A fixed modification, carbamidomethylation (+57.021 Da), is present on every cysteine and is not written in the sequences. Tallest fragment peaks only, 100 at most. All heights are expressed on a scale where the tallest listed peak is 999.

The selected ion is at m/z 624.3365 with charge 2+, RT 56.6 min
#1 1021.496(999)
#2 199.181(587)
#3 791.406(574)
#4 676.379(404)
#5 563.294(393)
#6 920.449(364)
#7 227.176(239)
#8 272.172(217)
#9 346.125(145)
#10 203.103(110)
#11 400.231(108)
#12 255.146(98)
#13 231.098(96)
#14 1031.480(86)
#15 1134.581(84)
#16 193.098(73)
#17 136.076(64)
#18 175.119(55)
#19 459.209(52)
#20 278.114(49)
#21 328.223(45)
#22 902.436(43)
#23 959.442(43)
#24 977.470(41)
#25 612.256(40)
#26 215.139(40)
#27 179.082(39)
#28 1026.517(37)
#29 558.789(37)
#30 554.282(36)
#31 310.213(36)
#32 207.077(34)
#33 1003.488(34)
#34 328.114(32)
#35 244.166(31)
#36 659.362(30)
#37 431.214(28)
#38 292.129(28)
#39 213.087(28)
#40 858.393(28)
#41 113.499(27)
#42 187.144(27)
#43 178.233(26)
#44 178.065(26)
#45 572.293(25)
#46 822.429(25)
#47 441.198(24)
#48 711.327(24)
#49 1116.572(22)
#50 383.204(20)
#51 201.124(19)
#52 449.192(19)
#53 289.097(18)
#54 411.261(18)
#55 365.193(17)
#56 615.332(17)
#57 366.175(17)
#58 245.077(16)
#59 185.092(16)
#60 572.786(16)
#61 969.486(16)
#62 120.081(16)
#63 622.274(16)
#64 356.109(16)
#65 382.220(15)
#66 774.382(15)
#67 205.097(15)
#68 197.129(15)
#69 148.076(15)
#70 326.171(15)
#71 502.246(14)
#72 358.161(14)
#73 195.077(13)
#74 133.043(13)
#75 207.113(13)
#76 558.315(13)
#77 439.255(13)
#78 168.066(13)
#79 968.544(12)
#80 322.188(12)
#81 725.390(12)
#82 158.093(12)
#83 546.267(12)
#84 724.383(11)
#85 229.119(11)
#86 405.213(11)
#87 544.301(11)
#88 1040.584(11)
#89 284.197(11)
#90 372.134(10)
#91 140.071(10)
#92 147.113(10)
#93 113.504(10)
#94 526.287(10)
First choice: LLTEDIYQPR
Posterior probability: 99%
PTMs: none
Bond coverage: 9 of 9
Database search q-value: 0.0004
Measured neutral mass: 1246.658 Da
Fragment assignments: 1021.496 -> y8, 199.181 -> a2, 791.406 -> y6, 676.379 -> y5, 563.294 -> y4, 920.449 -> y7, 227.176 -> b2, 272.172 -> y2, 346.125 -> internal TED, 203.103 -> internal TE-28, 400.231 -> y3, 255.146 -> y2-17, 231.098 -> internal TE, 1134.581 -> y9, 136.076 -> imm Y, 175.119 -> y1, 459.209 -> internal LTED, 328.223 -> b3, 902.436 -> y7-18, 215.139 -> internal LT, 558.789 -> y9-18^2, 554.282 -> b5-18, 310.213 -> b3-18, 1003.488 -> y8-18, 328.114 -> internal TED-18, 292.129 -> internal YQ, 213.087 -> internal TE-18, 187.144 -> internal LT-28, 572.293 -> b5, 1116.572 -> y9-18, 383.204 -> y3-17, 201.124 -> internal DI-28, 615.332 -> p-18^2, 245.077 -> internal ED, 382.220 -> y3-18, 774.382 -> y6-17, 197.129 -> internal LT-18, 502.246 -> y8-18^2, 358.161 -> internal EDI, 439.255 -> b4-18, 158.093 -> y1-17, 546.267 -> y4-17, 229.119 -> internal DI, 405.213 -> internal IYQ, 544.301 -> a5

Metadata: Species: Homo sapiens. Conditions of this sample: material: nucleus pulposus; clinical group: adolescent idiopathic scoliosis (young, non-degenerated); treatment: ex vivo explant culture with heavy arginine and lysine in hypoxia (1% oxygen); time: 7 days; medium: arginine- and lysine-free alpha-MEM with 10% dialysed FBS, Arg6 and Lys4. Digestion was done with trypsin. Fragment spectra were generated by HCD and measured on Orbitrap Fusion Lumos.